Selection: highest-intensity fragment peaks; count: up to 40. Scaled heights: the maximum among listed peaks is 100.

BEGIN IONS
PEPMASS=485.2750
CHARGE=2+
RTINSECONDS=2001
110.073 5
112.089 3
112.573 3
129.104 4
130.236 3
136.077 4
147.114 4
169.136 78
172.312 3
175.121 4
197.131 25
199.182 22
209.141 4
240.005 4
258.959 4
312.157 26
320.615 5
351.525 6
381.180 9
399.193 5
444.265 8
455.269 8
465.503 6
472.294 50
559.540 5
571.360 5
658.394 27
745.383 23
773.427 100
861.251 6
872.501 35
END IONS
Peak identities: {"y1+": 175.12, "y4+": 472.29, "y5+": 571.36, "y6+": 658.39, "y7+": 773.43, "y8+": 872.50, "b2+": 197.13, "b3+": 312.16, "b4+": 399.19, "y4-NH3+": 455.27, "b4-H2O+": 381.18, "a2+": 169.14, "imm R-NH3": 112.09}
Best hit: PVDSVPLSR - confident, 99%
Theoretical neutral mass: 968.5291 Da
Precursor mass error: +6.5 ppm
Cleavages seen: 6 of 8
Species: Homo sapiens
Neutral mass: 968.535 Da
Residues the ladder does not order: P6-S8

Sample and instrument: Source organism: Homo sapiens. The digesting enzyme was trypsin. Fragment ions were generated by HCD.